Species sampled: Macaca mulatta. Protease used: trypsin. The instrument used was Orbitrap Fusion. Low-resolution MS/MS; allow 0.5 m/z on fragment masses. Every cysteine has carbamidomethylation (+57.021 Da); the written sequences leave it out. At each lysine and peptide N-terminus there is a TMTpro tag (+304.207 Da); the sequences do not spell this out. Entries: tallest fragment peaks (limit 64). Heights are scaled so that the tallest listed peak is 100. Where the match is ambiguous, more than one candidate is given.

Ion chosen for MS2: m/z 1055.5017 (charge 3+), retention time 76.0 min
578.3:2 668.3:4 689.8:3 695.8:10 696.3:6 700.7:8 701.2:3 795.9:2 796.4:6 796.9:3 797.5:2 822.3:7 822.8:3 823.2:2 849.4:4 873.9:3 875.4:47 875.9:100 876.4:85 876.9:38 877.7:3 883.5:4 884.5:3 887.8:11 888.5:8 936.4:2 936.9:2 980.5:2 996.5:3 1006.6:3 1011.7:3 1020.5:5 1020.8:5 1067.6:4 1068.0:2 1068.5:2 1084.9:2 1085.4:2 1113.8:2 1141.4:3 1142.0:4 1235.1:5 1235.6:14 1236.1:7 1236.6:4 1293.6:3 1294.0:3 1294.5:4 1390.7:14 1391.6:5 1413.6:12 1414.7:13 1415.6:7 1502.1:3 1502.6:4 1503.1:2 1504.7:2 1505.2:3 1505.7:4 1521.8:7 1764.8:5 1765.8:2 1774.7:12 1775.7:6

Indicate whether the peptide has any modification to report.
No reportable modification.

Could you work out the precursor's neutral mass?
3163.483 Da = 3 × (m/z − 1.00728).

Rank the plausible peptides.
SADRDWYSDNEMPPEALSQGCK (0.99)

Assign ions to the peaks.
b3 at 578.3, y3 at 668.3, y10²⁺ at 695.8, b9²⁺ at 700.7, y4 at 796.4, b11²⁺ at 822.3, b5 at 849.4, y5 at 883.5, y5 13C at 884.5, b12²⁺ at 887.8, b13²⁺ at 936.4, y6 at 996.5, y7 at 1067.6, b16²⁺ at 1084.9, b17²⁺ at 1141.4, y9 at 1293.6, y19²⁺ at 1294.0, y10 at 1390.7, y10 13C at 1391.6, y11-NH3 at 1504.7, y11 at 1521.8, y13 at 1764.8, y13 13C at 1765.8, b12 at 1774.7, b12 13C at 1775.7

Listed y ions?
y3, y4, y5, y6, y7, y9, y10, y11, y13 and y19.

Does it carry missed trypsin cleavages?
The chain stayed uncut after R4, which makes 1.

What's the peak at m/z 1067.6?
The ion at m/z 1067.6 is y7, corresponding to the last 7 residues (ALSQGCK), charge 1+.